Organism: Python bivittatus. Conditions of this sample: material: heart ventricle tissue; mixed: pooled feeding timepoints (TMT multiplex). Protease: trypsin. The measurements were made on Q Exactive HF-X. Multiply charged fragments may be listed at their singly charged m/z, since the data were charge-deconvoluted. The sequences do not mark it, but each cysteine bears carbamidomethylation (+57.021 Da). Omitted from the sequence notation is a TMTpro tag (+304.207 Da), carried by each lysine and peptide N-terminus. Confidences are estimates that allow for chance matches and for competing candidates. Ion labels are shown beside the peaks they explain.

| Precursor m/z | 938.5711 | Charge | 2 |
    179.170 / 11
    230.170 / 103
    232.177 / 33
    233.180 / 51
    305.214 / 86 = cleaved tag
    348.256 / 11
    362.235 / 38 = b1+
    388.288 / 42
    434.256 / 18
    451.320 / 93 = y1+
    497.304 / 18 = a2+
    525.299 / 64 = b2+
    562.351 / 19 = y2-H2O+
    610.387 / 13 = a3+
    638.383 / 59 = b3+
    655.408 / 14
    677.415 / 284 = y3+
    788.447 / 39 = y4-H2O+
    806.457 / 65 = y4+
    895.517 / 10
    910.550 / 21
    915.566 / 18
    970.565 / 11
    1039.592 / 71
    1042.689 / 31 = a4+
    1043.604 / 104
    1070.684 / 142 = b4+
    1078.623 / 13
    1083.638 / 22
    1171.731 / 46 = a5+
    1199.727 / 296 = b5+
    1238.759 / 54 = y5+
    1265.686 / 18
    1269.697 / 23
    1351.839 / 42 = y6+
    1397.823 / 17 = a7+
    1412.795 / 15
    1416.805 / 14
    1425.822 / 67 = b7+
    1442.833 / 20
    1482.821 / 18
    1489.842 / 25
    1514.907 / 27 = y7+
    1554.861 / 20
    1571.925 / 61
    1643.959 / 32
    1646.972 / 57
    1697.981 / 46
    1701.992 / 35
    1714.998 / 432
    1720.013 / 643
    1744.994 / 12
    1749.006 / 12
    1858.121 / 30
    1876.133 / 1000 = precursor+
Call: GYLKEPEK [99%]
Elemental formula: C68[13C]21H145N13[15N]6O23 | Mass error: -0.6 ppm | Bonds covered: 6 of 7 | Neutral mass: 1875.128 Da